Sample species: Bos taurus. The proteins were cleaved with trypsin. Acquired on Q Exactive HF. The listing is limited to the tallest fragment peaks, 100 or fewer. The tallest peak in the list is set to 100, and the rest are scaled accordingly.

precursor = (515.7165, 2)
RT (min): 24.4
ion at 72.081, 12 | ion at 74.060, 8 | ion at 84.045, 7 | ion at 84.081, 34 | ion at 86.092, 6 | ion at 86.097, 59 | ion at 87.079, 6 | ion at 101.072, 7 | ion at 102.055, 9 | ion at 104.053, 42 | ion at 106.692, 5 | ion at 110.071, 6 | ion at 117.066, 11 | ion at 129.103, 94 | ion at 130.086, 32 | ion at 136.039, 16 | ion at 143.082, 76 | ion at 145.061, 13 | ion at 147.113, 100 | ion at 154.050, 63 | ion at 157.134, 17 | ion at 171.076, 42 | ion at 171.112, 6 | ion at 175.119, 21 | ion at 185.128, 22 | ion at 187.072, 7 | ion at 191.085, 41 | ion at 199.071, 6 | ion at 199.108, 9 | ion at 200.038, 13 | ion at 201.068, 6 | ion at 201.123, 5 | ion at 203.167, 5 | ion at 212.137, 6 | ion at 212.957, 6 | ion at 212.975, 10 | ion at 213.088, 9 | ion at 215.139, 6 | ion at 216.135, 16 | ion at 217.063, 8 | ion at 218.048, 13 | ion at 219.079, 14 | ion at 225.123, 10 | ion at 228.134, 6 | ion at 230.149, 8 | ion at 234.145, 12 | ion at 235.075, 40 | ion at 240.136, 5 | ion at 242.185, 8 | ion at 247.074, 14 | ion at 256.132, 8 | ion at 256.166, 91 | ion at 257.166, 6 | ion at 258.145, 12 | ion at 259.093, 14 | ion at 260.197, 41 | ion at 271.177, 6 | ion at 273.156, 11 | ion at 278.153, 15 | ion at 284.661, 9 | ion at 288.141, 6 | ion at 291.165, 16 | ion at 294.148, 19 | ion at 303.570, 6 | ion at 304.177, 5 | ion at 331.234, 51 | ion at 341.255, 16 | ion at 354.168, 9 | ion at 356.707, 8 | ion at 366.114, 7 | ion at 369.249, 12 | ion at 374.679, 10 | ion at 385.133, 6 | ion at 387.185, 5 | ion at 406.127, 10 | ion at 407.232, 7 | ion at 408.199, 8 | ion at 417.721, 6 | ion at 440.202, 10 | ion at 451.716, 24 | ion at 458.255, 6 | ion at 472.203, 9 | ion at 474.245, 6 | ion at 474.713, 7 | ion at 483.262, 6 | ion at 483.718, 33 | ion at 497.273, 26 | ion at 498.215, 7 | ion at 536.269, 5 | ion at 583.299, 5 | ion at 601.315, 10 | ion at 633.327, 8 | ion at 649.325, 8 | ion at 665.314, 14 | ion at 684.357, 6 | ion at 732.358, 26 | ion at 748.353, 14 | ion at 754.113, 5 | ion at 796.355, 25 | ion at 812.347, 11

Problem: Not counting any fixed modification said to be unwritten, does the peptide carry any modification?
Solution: Yes. Mods: oxidation on M2 and oxidation on M7.

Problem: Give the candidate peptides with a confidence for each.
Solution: SM[+15.9949]MEEIM[+15.9949]K
Posterior probability: 98%

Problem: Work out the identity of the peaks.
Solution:
| m/z | ion |
|---|---|
| 84.045 | imm E-H2O |
| 84.081 | imm K-NH3 |
| 86.097 | imm L/I |
| 102.055 | imm E |
| 104.053 | imm M |
| 129.103 | y1-H2O |
| 130.086 | y1-NH3 |
| 147.113 | y1 |
| 171.076 | b2-CH4SO |
| 217.063 | b2-H2O |
| 230.149 | y2-CH4SO |
| 235.075 | b2 |
| 294.148 | y2 |
| 366.114 | b3 |
| 407.232 | y3 |
| 440.202 | y7-CH4SO^2+ |
| 472.203 | y7^2+ |
| 483.718 | parent-CH4SO^2+ |
| 536.269 | y4 |
| 601.315 | y5-CH4SO |
| 665.314 | y5 |
| 732.358 | y6-CH4SO |
| 796.355 | y6 |

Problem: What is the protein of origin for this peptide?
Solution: Fibrinogen gamma-B chain (FGG, P12799), residues 112 to 119.

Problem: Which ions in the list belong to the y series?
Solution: y1, y2, y3, y4, y5, y6 and y7.

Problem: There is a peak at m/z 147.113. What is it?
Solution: The signal at m/z 147.113 is annotated y1: the last residue (K), charge 1+.